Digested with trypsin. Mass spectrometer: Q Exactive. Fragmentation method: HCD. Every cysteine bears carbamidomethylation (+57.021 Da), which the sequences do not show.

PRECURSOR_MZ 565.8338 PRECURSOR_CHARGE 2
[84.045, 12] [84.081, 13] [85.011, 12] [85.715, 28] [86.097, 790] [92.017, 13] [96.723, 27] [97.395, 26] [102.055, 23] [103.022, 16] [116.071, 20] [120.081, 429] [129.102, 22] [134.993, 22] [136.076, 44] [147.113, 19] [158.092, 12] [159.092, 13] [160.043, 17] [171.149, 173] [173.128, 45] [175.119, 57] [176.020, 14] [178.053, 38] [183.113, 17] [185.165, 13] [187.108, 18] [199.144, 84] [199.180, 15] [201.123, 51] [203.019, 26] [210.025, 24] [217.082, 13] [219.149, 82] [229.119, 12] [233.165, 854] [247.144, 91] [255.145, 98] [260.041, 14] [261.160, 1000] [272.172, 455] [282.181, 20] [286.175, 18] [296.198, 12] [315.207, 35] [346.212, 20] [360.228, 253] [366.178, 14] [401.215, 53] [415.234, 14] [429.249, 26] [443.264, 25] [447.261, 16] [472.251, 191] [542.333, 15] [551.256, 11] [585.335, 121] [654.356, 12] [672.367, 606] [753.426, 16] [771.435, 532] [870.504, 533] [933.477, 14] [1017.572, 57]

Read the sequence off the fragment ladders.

With m/z 565.8338 and charge 2+, the precursor has a neutral mass of 1129.653 Da.

y series from the C-terminal end, starting value H2O + H+ (19.018):
y1 175.119: +156.101 = R
y2 272.172: +97.053 = P
y3 401.215: +129.043 = E
y4 472.251: +71.036 = A
y5 585.335: +113.084 = L/I
y6 672.367: +87.032 = S
y7 771.435: +99.068 = V
y8 870.504: +99.069 = V
y9 1017.572: +147.068 = F
Between the last y ion and the whole peptide (MH+): 113.09 = L/I

From the N-terminus, the b series, with one proton (1.007) as its origin:
b2 261.160: +260.153 = a gap (could be F + L/I, in either order)
b3 360.228: +99.068 = V

Result: IFVVSLAEPR, 1129.650 Da (calculated). The mass differences alone cannot distinguish L from I.

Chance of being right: 0.99
Interpreted peaks:
mz,ion
84.045,E-H2O immonium
86.097,L/I immonium
102.055,E immonium
120.081,F immonium
158.092,y1-NH3+
171.149,internal VV-CO
173.128,internal SL-CO
175.119,y1+
183.113,internal SL-H2O
187.108,internal VS
199.144,internal VV
201.123,internal SL
219.149,internal FV-CO
233.165,a2+
247.144,internal FV
255.145,y2-NH3+
261.160,b2+
272.172,y2+
286.175,internal VVS
346.212,internal FVV
360.228,b3+
401.215,y3+
472.251,y4+
585.335,y5+
654.356,y6-H2O+
672.367,y6+
753.426,y7-H2O+
771.435,y7+
870.504,y8+
1017.572,y9+